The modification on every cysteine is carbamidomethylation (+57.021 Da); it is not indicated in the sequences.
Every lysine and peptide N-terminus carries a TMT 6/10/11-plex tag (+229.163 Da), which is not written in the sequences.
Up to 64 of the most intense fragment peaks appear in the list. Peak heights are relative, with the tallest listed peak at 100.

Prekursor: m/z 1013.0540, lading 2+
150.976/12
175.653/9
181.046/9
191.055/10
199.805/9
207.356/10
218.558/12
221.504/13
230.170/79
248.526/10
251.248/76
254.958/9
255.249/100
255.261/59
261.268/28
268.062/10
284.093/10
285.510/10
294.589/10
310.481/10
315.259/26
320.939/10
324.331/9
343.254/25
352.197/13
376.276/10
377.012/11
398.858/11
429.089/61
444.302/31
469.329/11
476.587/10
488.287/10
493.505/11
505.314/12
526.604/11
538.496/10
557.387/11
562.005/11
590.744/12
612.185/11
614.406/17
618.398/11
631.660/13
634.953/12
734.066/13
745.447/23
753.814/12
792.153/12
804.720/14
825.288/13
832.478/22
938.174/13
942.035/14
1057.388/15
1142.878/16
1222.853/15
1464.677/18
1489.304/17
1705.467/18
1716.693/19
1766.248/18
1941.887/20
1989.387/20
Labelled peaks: 230.170: whole tag, 315.259: a1, 343.254: b1, 376.276: y1, 444.302: b2, 488.287: y2-NH3, 505.314: y2, 557.387: b3, 614.406: b4, 618.398: y3, 745.447: b5, 832.478: b6
Putative IDs:
#1 LTLGMSPDEAYLEK | 0.99
PTMs: only the fixed ones | Calculated mass: 2024.0906 Da | Mass error: +1.4 ppm | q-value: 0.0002 | Species: Cyprinodon variegatus | Observed mass: 2024.093 Da | Order taken from the database: P7-Y11

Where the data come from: The sample under study is from Cyprinodon variegatus. Experimental condition: run type: fraction series; material: liver; sex: male; TMT mix: 5 ethinyl estradiol 100 ng/L pools and 5 solvent control (DMSO) pools; time: 7 days exposure. Digestion protease: trypsin. Acquired on LTQ Orbitrap Elite.